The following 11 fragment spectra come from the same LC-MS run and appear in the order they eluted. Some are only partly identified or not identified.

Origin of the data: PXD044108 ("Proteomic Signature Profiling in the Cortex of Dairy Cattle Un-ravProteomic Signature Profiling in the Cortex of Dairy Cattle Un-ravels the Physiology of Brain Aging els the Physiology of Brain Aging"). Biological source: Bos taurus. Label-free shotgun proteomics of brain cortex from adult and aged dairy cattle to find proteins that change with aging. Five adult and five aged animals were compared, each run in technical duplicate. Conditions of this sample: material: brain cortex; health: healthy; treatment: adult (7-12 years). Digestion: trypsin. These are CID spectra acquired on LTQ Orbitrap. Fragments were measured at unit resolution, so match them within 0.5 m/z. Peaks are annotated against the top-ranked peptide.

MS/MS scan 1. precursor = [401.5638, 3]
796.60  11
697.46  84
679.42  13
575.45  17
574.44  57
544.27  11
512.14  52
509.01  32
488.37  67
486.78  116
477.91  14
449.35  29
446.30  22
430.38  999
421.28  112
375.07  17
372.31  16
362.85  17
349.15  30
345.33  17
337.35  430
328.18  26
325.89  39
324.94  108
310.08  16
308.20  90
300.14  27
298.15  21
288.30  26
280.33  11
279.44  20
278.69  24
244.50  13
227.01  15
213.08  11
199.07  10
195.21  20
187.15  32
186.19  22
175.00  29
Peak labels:
- 175.00: y1
- 288.30: y2
- 488.37: y4
- 337.35: y6^2
- 430.38: y8^2
- 486.78: y9^2
- 324.94: y9^3
- 421.28: y8-H2O^2
- 697.46: b7-H2O
- 449.35: b9-H2O^2
Ranking:
1) ETIGEGKVTLR	firm, 99%
Calculated monoisotopic mass: 1201.6667 Da; Backbone bonds with an ion: 6 of 10; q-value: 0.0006

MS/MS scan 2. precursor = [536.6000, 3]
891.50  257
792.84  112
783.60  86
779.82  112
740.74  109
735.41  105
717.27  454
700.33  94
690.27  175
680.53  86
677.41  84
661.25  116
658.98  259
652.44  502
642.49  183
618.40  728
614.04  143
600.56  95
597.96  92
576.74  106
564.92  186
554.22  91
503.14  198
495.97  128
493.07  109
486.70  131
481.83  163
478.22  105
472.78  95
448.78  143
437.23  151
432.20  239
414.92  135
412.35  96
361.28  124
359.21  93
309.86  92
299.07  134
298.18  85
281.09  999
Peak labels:
- 361.28: y2
- 618.40: y4
- 309.86: y4^2
- 359.21: y5^2
- 658.98: y10^2
- 677.41: b5
- 891.50: b7
- 495.97: b8^2
- 437.23: b7-H2O^2
- 717.27: b11^2 or y5
Ranking:
1) YQKEQDVVQEWR	firm, 99%
Calculated monoisotopic mass: 1606.7740 Da; Backbone bonds with an ion: 5 of 11; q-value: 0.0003

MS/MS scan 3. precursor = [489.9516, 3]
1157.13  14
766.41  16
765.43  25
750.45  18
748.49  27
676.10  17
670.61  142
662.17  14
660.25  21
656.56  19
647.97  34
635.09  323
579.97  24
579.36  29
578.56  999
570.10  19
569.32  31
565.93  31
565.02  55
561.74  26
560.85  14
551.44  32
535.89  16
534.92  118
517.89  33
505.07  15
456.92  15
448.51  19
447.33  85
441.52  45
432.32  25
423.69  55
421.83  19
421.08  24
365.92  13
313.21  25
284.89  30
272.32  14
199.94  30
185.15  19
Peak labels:
- 534.92: y9^2
- 578.56: y10^2
- 635.09: y11^2
- 423.69: y11^3
- 670.61: y12^2
- 447.33: y12^3
- 199.94: b3
- 313.21: b4
- 569.32: y10-H2O^2
Ranking:
1) GAAISNNIVIRPSR	good, 90%
Calculated monoisotopic mass: 1466.8318 Da; Backbone bonds with an ion: 4 of 13; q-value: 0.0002

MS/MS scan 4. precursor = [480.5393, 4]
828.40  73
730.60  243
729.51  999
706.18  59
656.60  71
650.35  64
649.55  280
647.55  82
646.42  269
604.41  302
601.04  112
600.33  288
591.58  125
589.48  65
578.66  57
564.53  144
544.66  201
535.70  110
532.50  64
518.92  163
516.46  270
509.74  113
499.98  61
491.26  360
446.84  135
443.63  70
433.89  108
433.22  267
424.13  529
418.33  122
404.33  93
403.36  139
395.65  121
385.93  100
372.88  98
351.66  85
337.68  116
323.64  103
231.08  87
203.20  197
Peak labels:
- 491.26: y5
- 604.41: y6
- 443.63: y9^2
- 535.70: y11^2
- 600.33: y12^2
- 564.53: y16^3
- 231.08: y2-NH3
- 589.48: b5-H2O
- 649.55: b12-H2O^2
- 706.18: b13-H2O^2
Ranking:
1) EVHKLIEGKAPIISGVTK	firm, 99%
Calculated monoisotopic mass: 1918.1251 Da; Backbone bonds with an ion: 6 of 17; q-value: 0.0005

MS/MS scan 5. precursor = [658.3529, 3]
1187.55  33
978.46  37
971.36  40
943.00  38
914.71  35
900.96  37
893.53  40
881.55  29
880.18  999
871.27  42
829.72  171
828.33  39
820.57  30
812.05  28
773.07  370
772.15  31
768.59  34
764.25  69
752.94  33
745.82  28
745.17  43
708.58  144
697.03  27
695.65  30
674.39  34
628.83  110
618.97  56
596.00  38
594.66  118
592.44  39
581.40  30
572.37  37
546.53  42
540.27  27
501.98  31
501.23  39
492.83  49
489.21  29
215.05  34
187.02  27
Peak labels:
- 674.39: y6
- 1187.55: y11
- 594.66: y11^2
- 708.58: y13^2
- 773.07: y14^2
- 829.72: y15^2
- 880.18: y16^2
- 215.05: b2
- 772.15: b14^2
- 540.27: b5-H2O
Ranking:
1) TITLEVEPSDTIENVKGK	good, 90%
Calculated monoisotopic mass: 1972.0365 Da; Backbone bonds with an ion: 7 of 17; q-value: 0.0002

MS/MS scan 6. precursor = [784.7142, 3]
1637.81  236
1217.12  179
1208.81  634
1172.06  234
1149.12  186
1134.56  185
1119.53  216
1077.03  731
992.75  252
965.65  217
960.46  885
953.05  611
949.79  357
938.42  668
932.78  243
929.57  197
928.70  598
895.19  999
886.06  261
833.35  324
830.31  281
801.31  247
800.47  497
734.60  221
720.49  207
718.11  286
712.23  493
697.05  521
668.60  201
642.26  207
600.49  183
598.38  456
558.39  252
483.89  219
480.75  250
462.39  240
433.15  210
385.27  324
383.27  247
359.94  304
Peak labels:
- 385.27: y3
- 734.60: y6
- 960.46: y8
- 480.75: y8^2
- 895.19: y15^2
- 938.42: y16^2
- 718.11: y18^3
- 1208.81: b10
- 697.05: b12^2
- 886.06: y15-H2O^2
Ranking:
1) SLFESWNEKSPSPEFSDLPR	good, 90%
Calculated monoisotopic mass: 2351.1070 Da; Backbone bonds with an ion: 7 of 19; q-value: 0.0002

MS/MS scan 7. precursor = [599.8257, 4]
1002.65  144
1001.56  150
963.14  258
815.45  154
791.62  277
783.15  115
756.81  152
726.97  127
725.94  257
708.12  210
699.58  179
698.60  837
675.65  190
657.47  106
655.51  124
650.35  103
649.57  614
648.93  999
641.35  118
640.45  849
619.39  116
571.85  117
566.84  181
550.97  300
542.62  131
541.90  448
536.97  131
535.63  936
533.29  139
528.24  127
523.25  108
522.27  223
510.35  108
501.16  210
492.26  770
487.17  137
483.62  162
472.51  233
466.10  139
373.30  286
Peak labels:
- 373.30: y3
- 472.51: y4
- 619.39: y5
- 535.63: y9^2
- 648.93: y11^2
- 698.60: y12^2
- 791.62: y13^2
- 657.47: b5
- 815.45: b7
- 1001.56: b8
- 550.97: b9^2
- 963.14: b16^2
- 510.35: b4-H2O
- 655.51: b11-H2O^2
- 528.24: b4 or y13^3
- 708.12: b12^2 or b18^3
Ranking:
1) LREEEGTWVQVSLLHFVPTR	firm, 99%
Calculated monoisotopic mass: 2395.2648 Da; Backbone bonds with an ion: 8 of 19; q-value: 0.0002

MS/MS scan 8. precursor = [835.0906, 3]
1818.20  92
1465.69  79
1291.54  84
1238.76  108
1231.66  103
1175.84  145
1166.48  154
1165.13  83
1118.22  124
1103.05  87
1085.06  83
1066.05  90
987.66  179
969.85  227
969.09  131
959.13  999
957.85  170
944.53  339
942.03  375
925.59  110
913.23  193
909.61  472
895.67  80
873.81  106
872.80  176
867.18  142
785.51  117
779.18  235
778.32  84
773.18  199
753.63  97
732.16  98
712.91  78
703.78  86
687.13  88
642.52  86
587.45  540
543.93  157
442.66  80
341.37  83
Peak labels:
- 587.45: y5
- 872.80: b9
- 987.66: b10
- 753.63: b14^2
- 1818.20: b18
- 909.61: b18^2
- 959.13: b19^2
- 1165.13: b23^2
- 873.81: b9 isotope
Ranking:
1) ALTPQC[Carbamidomethyl]GSGDELYIIAGAVPSDLR	tentative, 60%

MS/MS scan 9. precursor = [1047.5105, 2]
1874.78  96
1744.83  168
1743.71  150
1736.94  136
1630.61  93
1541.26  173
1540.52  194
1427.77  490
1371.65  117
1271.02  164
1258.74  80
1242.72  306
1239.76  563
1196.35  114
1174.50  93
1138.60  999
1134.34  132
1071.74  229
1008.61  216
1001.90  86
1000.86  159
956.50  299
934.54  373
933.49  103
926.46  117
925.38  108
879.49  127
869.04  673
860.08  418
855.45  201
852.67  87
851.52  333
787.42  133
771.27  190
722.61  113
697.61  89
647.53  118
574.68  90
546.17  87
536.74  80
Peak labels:
- 1138.60: y10
- 1427.77: y13
- 771.27: y14^2
- 1736.94: y16
- 869.04: y16^2
- 934.54: y17^2
- 956.50: b9
- 860.08: y16-H2O^2
- 536.74: b5-H2O
- 855.45: y7 or b8
- 1239.76: y11 or b12
Ranking:
1) LLMPVLGMTPADDFC[Carbamidomethyl]QGTK	good, 90%
Calculated monoisotopic mass: 2092.9996 Da; Backbone bonds with an ion: 5 of 18; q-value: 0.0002

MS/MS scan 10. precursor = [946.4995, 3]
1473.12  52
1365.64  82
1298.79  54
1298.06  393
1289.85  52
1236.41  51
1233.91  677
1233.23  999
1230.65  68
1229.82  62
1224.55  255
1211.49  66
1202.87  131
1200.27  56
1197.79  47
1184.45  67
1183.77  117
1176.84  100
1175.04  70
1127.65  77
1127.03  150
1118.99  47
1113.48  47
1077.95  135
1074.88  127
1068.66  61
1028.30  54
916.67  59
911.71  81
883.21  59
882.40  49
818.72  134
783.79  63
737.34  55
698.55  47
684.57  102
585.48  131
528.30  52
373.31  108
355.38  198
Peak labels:
- 373.31: y3
- 585.48: y5
- 684.57: y6
- 911.71: y8
- 1074.88: y9
- 1202.87: y10
- 528.30: b4
- 916.67: b7
- 1229.82: b10
- 818.72: b13^2
- 1028.30: b16^2
- 1077.95: b17^2
- 1127.03: b18^2
- 1183.77: b19^2
- 1233.23: b20^2
- 1298.06: b21^2
- 355.38: y3-H2O
- 1211.49: y20-H2O^2
- 1068.66: b17-H2O^2
- 1224.55: b20-H2O^2
Ranking:
1) ERLEQLFELADQYQYQVVLVEPK	firm, 99%
Calculated monoisotopic mass: 2836.4647 Da; Backbone bonds with an ion: 12 of 22; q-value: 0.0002

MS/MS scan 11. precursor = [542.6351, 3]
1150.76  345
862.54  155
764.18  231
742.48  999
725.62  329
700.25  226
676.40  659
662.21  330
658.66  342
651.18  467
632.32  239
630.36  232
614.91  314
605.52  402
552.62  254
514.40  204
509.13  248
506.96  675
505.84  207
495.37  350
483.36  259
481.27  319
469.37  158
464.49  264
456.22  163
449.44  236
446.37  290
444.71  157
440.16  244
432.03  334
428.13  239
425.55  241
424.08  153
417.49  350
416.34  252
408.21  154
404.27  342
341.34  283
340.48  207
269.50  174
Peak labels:
- 605.52: y5
- 676.40: y6
- 862.54: y7
- 432.03: y7^2
- 658.66: y12^2
- 742.48: y14^2
- 495.37: b6
- 552.62: b7
- 1150.76: b12
- 632.32: b13^2
Ranking:
1) AAPALAGVLWAELSEK	firm, 99%
Calculated monoisotopic mass: 1624.8825 Da; Backbone bonds with an ion: 9 of 15; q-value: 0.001